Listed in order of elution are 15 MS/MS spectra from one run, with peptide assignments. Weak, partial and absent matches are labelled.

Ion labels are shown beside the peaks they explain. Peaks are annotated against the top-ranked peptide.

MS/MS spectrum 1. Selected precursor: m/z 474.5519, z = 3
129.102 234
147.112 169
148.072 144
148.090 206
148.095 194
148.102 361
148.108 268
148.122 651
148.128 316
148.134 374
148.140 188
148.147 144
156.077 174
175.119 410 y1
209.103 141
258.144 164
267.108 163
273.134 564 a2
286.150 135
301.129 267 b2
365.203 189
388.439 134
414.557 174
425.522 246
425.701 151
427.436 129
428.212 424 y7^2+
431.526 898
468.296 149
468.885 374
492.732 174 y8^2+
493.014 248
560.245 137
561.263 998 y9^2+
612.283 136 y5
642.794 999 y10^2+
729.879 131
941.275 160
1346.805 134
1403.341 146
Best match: HYHESRNEGHR
Confidence: high
Bond coverage: 6 of 10

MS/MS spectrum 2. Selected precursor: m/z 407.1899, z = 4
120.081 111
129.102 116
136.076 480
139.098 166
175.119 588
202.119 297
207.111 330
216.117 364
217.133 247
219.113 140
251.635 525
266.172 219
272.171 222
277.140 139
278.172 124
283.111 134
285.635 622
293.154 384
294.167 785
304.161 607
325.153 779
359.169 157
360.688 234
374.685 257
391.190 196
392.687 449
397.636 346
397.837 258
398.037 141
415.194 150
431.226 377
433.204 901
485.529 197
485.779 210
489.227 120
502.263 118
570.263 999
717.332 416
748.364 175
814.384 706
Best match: not identified

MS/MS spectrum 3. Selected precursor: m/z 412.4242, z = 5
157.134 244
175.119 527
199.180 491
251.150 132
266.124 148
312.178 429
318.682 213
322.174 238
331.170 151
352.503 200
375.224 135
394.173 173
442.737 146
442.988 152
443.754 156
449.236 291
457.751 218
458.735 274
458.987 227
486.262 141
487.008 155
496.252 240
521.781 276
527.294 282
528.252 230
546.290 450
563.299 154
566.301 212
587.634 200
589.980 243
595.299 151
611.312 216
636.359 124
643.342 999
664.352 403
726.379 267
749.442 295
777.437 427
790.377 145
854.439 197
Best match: no peptide assigned

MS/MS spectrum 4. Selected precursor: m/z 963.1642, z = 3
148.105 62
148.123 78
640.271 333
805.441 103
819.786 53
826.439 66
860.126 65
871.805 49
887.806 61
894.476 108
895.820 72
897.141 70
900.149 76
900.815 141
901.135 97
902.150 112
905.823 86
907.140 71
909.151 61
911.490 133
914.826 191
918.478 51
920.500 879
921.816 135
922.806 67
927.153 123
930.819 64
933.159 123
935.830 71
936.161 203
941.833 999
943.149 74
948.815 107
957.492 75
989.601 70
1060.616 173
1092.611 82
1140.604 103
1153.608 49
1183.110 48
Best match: none found

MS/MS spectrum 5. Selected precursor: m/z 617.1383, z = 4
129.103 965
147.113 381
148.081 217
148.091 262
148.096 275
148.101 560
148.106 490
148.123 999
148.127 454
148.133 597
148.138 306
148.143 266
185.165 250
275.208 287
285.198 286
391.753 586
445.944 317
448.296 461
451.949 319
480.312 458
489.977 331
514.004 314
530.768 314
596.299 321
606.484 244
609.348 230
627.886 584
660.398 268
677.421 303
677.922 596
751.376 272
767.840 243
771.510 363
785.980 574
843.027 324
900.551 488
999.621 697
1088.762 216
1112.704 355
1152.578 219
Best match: unassigned

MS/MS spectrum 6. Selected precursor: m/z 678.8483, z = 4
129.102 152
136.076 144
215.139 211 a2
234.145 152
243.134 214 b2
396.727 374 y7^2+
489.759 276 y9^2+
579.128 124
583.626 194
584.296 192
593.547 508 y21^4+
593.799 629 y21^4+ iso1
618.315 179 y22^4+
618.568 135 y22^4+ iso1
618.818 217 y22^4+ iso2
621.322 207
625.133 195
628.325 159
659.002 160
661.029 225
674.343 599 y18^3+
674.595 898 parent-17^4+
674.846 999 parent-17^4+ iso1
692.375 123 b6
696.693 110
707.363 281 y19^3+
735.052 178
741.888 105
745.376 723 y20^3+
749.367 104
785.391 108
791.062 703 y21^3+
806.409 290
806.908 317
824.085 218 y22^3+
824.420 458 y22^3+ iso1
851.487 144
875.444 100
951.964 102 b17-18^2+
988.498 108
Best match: ELVHNVALRVEETEDADAFRVSGR
Confidence: high
Bond coverage: 7 of 23

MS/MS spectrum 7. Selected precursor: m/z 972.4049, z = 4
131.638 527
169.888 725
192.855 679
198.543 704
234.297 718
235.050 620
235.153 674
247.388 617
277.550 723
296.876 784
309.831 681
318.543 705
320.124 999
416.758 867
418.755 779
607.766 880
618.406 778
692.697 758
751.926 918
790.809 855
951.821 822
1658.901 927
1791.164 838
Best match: no reliable match

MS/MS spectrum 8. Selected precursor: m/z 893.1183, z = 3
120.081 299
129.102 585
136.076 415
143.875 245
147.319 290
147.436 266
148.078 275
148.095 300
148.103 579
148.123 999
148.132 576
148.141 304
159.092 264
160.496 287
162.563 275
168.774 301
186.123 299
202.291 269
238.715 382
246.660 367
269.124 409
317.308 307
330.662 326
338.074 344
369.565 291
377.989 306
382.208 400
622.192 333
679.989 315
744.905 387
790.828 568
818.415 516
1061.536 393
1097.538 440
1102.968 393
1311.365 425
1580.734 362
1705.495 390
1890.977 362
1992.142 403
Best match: unassigned

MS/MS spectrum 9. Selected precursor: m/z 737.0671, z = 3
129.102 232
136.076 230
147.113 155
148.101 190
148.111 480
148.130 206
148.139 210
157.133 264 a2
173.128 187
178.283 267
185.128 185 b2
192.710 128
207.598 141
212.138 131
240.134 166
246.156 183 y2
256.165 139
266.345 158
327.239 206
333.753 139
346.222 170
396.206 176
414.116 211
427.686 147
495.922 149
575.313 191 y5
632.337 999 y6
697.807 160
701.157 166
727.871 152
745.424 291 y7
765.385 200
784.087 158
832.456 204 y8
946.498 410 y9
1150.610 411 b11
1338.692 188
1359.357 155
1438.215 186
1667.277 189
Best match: ALGISEHVTLELNSIGSLEAR
Confidence: high
Bond coverage: 8 of 20

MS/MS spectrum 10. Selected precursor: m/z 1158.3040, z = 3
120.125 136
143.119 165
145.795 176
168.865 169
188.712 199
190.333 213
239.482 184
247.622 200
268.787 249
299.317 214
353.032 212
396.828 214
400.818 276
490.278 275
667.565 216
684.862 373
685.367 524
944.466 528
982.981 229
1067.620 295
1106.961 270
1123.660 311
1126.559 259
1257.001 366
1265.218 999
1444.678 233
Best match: no peptide assigned

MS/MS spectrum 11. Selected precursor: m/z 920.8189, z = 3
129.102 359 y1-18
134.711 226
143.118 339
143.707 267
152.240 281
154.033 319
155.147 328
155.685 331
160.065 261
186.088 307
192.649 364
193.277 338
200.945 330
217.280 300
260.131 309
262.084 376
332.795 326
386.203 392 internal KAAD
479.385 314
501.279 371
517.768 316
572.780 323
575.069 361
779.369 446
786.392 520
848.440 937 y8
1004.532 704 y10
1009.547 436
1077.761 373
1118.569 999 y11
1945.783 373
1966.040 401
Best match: ATEGQGFKAADIIGIGINGVDAVSELSK
Confidence: low

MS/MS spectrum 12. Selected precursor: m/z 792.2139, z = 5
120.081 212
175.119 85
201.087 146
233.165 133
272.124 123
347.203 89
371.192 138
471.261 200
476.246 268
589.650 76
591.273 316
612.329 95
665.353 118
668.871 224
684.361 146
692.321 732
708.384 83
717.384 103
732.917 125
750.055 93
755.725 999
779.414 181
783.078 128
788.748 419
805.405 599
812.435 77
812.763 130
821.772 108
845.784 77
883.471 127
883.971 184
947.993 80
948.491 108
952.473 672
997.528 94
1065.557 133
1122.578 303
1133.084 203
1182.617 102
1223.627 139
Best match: no reliable match

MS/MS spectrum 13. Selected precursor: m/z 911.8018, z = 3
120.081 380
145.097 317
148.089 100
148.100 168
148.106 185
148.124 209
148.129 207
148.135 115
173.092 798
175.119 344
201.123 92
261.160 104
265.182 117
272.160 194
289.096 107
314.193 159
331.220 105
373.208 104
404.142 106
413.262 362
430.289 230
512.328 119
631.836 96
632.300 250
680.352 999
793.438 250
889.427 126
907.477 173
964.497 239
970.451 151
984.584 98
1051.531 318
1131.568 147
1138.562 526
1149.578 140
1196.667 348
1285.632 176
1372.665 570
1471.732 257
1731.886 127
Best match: no reliable match

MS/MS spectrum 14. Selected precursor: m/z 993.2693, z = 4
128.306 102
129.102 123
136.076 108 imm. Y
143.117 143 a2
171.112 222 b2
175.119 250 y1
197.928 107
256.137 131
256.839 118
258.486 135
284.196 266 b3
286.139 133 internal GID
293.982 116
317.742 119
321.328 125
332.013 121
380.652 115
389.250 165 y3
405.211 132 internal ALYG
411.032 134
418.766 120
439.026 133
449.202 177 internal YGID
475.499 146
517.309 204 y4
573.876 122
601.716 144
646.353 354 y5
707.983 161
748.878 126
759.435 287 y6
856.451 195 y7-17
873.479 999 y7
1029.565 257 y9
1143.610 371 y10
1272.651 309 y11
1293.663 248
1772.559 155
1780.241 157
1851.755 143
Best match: VALYGIDYLMKDKLAQFTSLQADLENGVNLEQTIR
Confidence: high
Bond coverage: 11 of 34

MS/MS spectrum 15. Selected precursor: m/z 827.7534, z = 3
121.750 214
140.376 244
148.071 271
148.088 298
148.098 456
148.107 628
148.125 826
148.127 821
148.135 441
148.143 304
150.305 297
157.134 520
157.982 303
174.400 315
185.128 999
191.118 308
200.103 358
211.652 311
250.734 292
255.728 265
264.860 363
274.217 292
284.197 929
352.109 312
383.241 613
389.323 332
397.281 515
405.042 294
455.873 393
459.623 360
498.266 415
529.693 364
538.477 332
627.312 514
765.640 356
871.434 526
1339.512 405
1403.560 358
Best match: no reliable match

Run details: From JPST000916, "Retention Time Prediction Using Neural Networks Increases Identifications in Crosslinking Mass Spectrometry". Taxonomy: Escherichia coli. The digest was prepared with trypsin. For these measurements the instrument was Q Exactive.